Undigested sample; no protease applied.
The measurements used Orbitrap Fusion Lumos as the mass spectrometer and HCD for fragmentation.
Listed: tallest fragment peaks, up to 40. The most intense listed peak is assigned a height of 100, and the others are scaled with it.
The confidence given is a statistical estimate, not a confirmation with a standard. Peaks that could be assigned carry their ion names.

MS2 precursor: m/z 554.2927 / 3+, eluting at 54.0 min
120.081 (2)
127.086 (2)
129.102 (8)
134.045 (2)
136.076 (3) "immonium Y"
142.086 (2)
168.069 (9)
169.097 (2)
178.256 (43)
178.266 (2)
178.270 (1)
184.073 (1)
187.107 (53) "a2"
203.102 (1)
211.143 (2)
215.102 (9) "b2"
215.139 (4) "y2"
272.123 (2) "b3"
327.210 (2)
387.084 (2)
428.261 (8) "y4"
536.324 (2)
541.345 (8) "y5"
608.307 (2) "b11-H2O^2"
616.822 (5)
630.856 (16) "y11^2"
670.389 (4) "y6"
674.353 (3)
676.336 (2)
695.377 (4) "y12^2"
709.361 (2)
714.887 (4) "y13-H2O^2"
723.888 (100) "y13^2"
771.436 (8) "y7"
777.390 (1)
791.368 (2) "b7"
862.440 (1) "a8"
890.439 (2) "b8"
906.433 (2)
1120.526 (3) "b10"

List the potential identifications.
{"DVGEYRAVTELGRPV": "99%"}